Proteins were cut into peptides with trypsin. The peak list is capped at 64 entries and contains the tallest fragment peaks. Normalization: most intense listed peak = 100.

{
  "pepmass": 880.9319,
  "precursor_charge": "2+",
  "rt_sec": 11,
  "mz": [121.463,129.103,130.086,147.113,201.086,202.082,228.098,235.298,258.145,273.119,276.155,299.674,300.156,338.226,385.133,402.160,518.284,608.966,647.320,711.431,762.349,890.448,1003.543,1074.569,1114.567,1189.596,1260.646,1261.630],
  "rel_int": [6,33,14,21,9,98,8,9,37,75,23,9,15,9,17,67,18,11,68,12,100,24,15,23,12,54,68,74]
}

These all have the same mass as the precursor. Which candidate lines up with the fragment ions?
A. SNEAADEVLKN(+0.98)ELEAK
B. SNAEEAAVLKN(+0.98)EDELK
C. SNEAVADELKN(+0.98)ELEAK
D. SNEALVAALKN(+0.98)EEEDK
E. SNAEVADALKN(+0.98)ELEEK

Candidate E.

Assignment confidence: very strong, 98%
What each peak is: 762.349 y6+, 202.082 b2+, 273.119 b3+, 647.320 y5+, 1260.646 y11+, 402.160 b4+, 1189.596 y10+, 258.145 y2-H2O+, 129.103 y1-H2O+, 890.448 y7+, 1074.569 y9+, 276.155 y2+, 147.113 y1+, 518.284 y4+, 385.133 b4-NH3+, 1003.543 y8+, 300.156 internal-AEV, 130.086 y1-NH3+, 201.086 internal-AE